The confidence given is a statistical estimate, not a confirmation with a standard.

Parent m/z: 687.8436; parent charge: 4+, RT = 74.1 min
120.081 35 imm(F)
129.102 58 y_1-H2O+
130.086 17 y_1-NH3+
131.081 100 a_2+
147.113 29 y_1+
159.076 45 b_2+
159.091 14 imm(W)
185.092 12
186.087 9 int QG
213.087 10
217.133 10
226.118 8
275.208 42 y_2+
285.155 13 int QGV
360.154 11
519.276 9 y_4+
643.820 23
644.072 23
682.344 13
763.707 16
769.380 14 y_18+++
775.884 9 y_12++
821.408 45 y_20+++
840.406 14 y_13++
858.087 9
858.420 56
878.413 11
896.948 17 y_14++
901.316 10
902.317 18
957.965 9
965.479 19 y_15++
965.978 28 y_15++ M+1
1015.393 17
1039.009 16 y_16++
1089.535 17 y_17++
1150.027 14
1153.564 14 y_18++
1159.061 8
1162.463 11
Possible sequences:
#1 SAQGVQTFHIEC[+57.0215]RETVSWIEDKK, probability 99%
Monoisotopic mass: 2747.3337 Da
Error: +4.2 ppm
Matched intensity: 66%
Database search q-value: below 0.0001
Protein's organism: Trichoplusia ni
Observed mass: 2747.345 Da
Residues whose order the peaks leave open: S1-A2, G4-V5, C12-I19, E20-D21

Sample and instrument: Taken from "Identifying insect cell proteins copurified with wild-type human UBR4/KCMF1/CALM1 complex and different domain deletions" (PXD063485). Sample origin: Trichoplusia ni. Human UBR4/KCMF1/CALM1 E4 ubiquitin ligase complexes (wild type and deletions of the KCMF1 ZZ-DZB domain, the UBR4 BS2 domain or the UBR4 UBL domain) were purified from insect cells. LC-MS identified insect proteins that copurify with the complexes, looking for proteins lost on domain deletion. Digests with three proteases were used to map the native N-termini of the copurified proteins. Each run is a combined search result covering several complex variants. Sample conditions: strain: High Five cells; material: purified recombinant human UBR4/KCMF1/CALM1 complex with copurified insect proteins; extract: HisTrap affinity and size-exclusion purification. The proteins had been digested by trypsin. Spectra were acquired by HCD fragmentation; the instrument was Orbitrap Exploris 480.